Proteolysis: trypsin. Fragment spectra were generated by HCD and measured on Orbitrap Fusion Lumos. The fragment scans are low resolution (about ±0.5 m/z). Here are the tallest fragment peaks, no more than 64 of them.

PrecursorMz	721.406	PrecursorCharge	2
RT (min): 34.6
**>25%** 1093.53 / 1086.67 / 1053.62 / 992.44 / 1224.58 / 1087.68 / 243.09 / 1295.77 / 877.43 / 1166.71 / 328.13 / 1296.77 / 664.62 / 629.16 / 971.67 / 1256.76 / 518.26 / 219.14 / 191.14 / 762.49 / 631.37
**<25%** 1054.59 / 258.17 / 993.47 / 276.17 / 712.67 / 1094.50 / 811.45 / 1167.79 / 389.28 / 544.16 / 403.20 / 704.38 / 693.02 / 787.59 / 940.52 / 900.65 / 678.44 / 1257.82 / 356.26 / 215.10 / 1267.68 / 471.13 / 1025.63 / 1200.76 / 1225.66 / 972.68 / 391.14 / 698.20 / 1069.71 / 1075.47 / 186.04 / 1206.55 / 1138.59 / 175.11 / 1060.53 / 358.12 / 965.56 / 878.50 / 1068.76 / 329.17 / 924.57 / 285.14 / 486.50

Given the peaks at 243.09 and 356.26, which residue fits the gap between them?
Difference 113.17, in line with leucine or isoleucine (L/I) (residue mass 113.08).

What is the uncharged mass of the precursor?
Result 1440.797 Da; calc: (m/z − 1.00728) × 2.

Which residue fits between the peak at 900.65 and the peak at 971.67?
Delta = 71.02; match: alanine (A) (residue mass 71.04).

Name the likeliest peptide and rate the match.
GGAGIDALRLELEK (99%)

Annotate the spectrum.
186.04 [b3], 215.10 [a4], 243.09 [b4], 258.17 [y2-H2O], 276.17 [y2], 356.26 [b5], 389.28 [y3], 471.13 [b6], 486.50 [y8++], 518.26 [y4], 629.16 [y11++], 631.37 [y5], 664.62 [y12++], 693.02 [y13++], 712.67 [precursor-H2O++], 787.59 [y6], 811.45 [b9], 900.65 [y7], 924.57 [b10], 971.67 [y8], 972.68 [y8 isotope], 1025.63 [a11], 1053.62 [b11], 1054.59 [b11 isotope], 1086.67 [y9], 1087.68 [y9 isotope], 1166.71 [b12], 1167.79 [b12 isotope], 1256.76 [y11], 1257.82 [y11 isotope], 1295.77 [b13], 1296.77 [b13 isotope]

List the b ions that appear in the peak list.
b3, b4, b5, b6, b9, b10, b11, b12 and b13.

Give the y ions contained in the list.
y2, y3, y4, y5, y6, y7, y8, y9, y11, y12 and y13.

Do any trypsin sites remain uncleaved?
missed=1; after R9.

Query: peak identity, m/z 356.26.
m/z 356.26 is due to b5, that is, the first 5 residues (GGAGI), charge 1+.